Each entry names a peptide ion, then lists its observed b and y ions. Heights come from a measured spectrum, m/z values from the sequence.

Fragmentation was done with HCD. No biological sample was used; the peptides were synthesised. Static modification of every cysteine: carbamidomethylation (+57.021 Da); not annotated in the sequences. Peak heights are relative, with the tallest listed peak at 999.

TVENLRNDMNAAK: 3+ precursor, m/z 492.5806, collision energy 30
638.309 = 999 = y11++
687.843 = 150 = y12++
201.123 = 140 = b2+
573.788 = 120 = y10++
629.796 = 120 = b11++
147.113 = 110 = y1+
218.150 = 80 = y2+
534.270 = 50 = y5+
289.187 = 30 = y3+
516.766 = 30 = y9++
403.230 = 20 = y4+
460.224 = 20 = y8++
763.340 = 10 = y7+

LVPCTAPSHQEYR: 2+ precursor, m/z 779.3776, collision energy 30
673.301 = 999 = y11++
916.427 = 330 = y7+
1088.512 = 140 = y9+
1345.595 = 120 = y11+
987.464 = 90 = y8+
624.775 = 80 = y10++
338.182 = 60 = y2+
213.160 = 40 = b2+
1248.543 = 40 = y10+
458.717 = 30 = y7++
175.119 = 20 = y1+
544.760 = 20 = y9++
595.283 = 20 = y4+
722.836 = 20 = y12++
732.342 = 20 = y5+
819.374 = 20 = y6+

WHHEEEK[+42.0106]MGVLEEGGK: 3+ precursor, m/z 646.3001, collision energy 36
788.415 = 999 = y8+
632.325 = 649 = y6+
390.198 = 519 = y4+
261.156 = 509 = y3+
509.723 = 490 = b7++
519.241 = 450 = y5+
919.455 = 390 = y9+
848.332 = 320 = b6+
1018.438 = 290 = b7+
461.204 = 280 = b3+
324.146 = 210 = b2+
719.290 = 180 = b5+
147.113 = 160 = y1+
590.247 = 140 = b4+
204.134 = 120 = y2+
603.753 = 50 = b9++
1206.500 = 50 = b9+
575.243 = 40 = b8++